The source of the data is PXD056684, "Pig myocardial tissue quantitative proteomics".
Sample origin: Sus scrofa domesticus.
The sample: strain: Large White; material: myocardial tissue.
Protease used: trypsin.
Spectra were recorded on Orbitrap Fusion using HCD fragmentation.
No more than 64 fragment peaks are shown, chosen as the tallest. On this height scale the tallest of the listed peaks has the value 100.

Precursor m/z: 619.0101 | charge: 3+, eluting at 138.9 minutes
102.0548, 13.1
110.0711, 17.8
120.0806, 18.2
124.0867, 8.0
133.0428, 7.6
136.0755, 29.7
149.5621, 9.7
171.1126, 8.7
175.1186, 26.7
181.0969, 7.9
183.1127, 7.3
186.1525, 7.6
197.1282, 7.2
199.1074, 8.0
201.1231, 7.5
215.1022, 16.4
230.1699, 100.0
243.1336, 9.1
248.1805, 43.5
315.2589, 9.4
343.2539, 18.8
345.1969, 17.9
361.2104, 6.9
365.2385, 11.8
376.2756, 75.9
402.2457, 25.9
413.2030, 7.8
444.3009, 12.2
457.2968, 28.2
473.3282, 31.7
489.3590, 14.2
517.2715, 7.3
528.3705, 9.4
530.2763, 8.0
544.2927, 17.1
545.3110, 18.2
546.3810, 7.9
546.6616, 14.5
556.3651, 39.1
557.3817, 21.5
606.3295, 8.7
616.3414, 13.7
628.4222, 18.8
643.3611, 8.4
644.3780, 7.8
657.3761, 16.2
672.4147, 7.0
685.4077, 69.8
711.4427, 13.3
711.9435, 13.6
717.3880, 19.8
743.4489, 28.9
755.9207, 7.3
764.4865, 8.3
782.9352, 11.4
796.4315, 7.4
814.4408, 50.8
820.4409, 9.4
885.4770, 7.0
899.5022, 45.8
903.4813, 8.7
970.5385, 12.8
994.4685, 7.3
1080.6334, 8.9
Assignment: (tmt)-LNVEVDAAPTVDLNR
ID confidence: very high, 99%
Theoretical neutral mass: 1854.0050 Da
Explained intensity: 44%
Cleavages seen: 12 of 14
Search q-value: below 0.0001
Observed mass: 1854.008 Da
Identified fragments:
- 102.05: imm E
- 175.12: y1
- 230.17: tag ion
- 315.26: a1
- 343.25: b1
- 402.25: y3
- 413.20: internal PTVD
- 457.30: b2
- 517.27: y4
- 528.37: a3
- 556.37: b3
- 616.34: y5
- 685.41: b4
- 717.39: y6
- 796.43: y7-H2O
- 814.44: y7
- 885.48: y8
- 899.50: b6
- 970.54: b7